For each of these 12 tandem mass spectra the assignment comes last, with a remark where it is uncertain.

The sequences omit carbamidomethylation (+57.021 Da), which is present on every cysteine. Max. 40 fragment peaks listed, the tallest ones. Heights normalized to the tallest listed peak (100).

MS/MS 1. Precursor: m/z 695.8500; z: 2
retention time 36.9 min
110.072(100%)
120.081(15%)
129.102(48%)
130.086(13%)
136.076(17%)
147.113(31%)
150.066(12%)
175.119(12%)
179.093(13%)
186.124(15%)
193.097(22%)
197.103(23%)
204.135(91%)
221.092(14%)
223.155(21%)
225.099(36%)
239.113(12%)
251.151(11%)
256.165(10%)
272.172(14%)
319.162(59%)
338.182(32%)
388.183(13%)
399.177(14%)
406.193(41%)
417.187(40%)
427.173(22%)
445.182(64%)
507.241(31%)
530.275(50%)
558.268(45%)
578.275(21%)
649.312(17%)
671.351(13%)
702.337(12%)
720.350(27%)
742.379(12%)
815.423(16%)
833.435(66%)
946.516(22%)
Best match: HSGPRGQIYGYR, probability 50%
Peak assignments:
110.072(100%) <H immonium>
120.081(15%) <unknown>
129.102(48%) <unknown>
130.086(13%) <unknown>
136.076(17%) <Y immonium>
147.113(31%) <unknown>
150.066(12%) <unknown>
175.119(12%) <y1+>
179.093(13%) <unknown>
186.124(15%) <unknown>
193.097(22%) <unknown>
197.103(23%) <a2+>
204.135(91%) <unknown>
221.092(14%) <unknown>
223.155(21%) <unknown>
225.099(36%) <b2+>
239.113(12%) <unknown>
251.151(11%) <unknown>
256.165(10%) <unknown>
272.172(14%) <unknown>
319.162(59%) <unknown>
338.182(32%) <y2+>
388.183(13%) <unknown>
399.177(14%) <unknown>
406.193(41%) <unknown>
417.187(40%) <unknown>
427.173(22%) <unknown>
445.182(64%) <unknown>
507.241(31%) <unknown>
530.275(50%) <unknown>
558.268(45%) <y4+>
578.275(21%) <unknown>
649.312(17%) <unknown>
671.351(13%) <y5+>
702.337(12%) <b7-H2O+>
720.350(27%) <b7+>
742.379(12%) <unknown>
815.423(16%) <b8-H2O+>
833.435(66%) <b8+>
946.516(22%) <unknown>

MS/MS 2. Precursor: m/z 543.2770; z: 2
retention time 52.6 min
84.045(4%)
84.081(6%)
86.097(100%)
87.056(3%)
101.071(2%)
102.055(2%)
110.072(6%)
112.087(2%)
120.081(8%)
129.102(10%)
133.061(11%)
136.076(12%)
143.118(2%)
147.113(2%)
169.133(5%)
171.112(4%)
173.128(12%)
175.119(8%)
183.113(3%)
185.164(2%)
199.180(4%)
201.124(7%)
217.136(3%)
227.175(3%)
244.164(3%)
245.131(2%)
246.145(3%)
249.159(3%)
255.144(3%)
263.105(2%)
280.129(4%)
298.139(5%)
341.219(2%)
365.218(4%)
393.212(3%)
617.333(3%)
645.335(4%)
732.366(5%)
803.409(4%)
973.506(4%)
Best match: no peptide assigned

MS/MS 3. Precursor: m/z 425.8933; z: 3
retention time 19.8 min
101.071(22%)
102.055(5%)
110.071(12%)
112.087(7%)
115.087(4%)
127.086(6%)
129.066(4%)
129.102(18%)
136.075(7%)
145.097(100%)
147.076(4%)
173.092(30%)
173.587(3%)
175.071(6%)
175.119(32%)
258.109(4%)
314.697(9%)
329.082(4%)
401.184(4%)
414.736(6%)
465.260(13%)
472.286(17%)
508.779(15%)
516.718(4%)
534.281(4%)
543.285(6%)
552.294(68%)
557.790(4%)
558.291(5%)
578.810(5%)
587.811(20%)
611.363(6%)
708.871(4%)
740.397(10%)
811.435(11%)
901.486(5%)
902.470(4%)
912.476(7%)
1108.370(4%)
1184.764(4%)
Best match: unassigned

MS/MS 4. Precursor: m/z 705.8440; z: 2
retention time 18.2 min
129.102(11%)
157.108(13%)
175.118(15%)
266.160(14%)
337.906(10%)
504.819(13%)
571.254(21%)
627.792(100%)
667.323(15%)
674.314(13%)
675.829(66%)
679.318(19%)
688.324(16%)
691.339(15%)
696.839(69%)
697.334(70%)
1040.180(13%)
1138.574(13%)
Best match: not identified

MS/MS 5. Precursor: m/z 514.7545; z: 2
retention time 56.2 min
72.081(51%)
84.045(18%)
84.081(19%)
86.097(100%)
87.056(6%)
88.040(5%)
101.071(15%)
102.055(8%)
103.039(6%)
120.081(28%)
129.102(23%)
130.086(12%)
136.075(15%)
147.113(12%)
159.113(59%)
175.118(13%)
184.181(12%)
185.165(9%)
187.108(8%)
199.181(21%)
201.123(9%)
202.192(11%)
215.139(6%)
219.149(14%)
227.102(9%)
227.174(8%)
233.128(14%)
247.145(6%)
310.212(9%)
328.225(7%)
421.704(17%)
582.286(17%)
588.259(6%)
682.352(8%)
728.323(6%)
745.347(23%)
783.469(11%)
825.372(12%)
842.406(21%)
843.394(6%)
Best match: not identified

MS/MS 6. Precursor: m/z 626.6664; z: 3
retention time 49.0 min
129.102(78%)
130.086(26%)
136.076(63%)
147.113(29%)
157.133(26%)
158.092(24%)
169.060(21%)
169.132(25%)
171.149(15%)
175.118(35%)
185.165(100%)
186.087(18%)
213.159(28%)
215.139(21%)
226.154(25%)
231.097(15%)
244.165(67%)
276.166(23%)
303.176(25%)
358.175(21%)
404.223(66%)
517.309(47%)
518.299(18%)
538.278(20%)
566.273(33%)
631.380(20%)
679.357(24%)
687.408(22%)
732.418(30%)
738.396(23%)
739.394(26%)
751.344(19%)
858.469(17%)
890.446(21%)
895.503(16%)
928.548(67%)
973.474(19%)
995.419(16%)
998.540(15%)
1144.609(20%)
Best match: unknown

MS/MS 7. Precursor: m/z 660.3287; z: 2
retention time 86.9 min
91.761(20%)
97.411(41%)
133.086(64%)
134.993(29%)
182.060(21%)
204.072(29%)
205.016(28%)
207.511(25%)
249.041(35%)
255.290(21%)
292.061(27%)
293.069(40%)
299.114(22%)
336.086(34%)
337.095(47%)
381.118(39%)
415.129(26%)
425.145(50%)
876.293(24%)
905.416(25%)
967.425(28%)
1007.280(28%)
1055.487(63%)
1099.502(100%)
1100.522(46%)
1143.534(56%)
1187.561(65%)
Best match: none found

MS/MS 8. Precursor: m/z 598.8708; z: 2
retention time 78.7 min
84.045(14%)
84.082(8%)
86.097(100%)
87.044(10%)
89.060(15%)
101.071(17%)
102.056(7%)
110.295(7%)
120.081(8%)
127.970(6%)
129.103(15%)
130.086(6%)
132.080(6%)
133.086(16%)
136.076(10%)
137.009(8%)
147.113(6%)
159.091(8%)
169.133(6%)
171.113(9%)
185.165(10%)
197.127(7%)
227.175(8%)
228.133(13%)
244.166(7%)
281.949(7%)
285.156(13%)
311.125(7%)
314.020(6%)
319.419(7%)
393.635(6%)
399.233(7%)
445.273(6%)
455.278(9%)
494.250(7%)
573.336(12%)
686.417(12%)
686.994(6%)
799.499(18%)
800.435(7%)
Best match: IGVQIIQNALK, probability 95%
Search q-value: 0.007
Peak assignments:
84.045(14%) <Q-NH3 immonium>
84.082(8%) <K-NH3 immonium>
86.097(100%) <L/I immonium>
87.044(10%) <unknown>
89.060(15%) <unknown>
101.071(17%) <Q immonium>
102.056(7%) <unknown>
110.295(7%) <unknown>
120.081(8%) <unknown>
127.970(6%) <unknown>
129.103(15%) <y1-H2O+>
130.086(6%) <y1-NH3+>
132.080(6%) <unknown>
133.086(16%) <unknown>
136.076(10%) <unknown>
137.009(8%) <unknown>
147.113(6%) <y1+>
159.091(8%) <unknown>
169.133(6%) <unknown>
171.113(9%) <b2+>
185.165(10%) <unknown>
197.127(7%) <unknown>
227.175(8%) <unknown>
228.133(13%) <unknown>
244.166(7%) <unknown>
281.949(7%) <unknown>
285.156(13%) <int(GVQ)>
311.125(7%) <unknown>
314.020(6%) <unknown>
319.419(7%) <unknown>
393.635(6%) <unknown>
399.233(7%) <unknown>
445.273(6%) <y4+>
455.278(9%) <unknown>
494.250(7%) <unknown>
573.336(12%) <y5+>
686.417(12%) <y6+>
686.994(6%) <unknown>
799.499(18%) <y7+>
800.435(7%) <unknown>

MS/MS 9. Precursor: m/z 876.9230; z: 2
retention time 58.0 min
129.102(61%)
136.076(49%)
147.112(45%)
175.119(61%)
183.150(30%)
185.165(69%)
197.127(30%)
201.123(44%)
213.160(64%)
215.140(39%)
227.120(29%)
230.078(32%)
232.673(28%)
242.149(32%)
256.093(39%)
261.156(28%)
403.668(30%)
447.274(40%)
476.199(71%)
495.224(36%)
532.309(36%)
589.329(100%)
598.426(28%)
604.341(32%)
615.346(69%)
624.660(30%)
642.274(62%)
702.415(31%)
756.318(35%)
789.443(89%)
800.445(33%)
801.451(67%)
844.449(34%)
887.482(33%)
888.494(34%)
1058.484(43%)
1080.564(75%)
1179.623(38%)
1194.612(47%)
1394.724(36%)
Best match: none found

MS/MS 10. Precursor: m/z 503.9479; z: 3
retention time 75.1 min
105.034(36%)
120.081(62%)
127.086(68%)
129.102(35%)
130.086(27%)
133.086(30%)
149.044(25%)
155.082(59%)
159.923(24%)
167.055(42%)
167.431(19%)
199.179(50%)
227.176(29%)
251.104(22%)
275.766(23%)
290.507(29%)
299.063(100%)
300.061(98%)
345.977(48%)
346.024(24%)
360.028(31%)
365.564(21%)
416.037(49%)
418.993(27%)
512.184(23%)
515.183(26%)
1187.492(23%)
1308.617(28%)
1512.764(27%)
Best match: not identified

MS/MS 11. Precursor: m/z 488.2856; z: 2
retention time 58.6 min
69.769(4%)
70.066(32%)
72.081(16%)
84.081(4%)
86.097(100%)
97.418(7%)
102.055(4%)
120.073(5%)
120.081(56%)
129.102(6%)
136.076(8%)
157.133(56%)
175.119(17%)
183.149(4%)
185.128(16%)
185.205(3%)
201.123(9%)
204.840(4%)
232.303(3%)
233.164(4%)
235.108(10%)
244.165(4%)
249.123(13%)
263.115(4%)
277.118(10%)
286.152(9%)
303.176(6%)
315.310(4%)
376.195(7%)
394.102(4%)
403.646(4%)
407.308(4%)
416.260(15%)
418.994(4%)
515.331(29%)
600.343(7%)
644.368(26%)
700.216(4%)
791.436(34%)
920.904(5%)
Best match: ALFEVLQR, probability 95%
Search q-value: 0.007
Peak assignments:
69.769(4%) <unknown>
70.066(32%) <unknown>
72.081(16%) <V immonium>
84.081(4%) <unknown>
86.097(100%) <L/I immonium>
97.418(7%) <unknown>
102.055(4%) <E immonium>
120.073(5%) <unknown>
120.081(56%) <F immonium>
129.102(6%) <unknown>
136.076(8%) <unknown>
157.133(56%) <a2+>
175.119(17%) <y1+>
183.149(4%) <unknown>
185.128(16%) <b2+>
185.205(3%) <unknown>
201.123(9%) <unknown>
204.840(4%) <unknown>
232.303(3%) <unknown>
233.164(4%) <unknown>
235.108(10%) <unknown>
244.165(4%) <unknown>
249.123(13%) <int(FE-CO)>
263.115(4%) <unknown>
277.118(10%) <int(FE)>
286.152(9%) <y2-NH3+>
303.176(6%) <y2+>
315.310(4%) <unknown>
376.195(7%) <unknown>
394.102(4%) <unknown>
403.646(4%) <unknown>
407.308(4%) <unknown>
416.260(15%) <y3+>
418.994(4%) <unknown>
515.331(29%) <y4+>
600.343(7%) <unknown>
644.368(26%) <y5+>
700.216(4%) <unknown>
791.436(34%) <y6+>
920.904(5%) <unknown>

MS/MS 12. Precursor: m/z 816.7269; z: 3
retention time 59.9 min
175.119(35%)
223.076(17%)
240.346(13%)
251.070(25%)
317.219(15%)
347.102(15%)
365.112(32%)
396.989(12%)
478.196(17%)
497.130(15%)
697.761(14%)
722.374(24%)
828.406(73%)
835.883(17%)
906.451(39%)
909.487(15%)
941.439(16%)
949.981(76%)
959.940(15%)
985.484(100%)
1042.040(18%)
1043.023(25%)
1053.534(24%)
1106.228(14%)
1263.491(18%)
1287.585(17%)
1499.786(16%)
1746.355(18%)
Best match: none found

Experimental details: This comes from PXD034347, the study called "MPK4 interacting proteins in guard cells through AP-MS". In terms of species, the sample is from Arabidopsis thaliana. Experimental condition: treatment: bait: anti-FLAG immunoprecipitation; extract: anti-FLAG immunoprecipitate. Digestion protease: trypsin. Fragmentation was carried out by HCD, with Q Exactive as the instrument.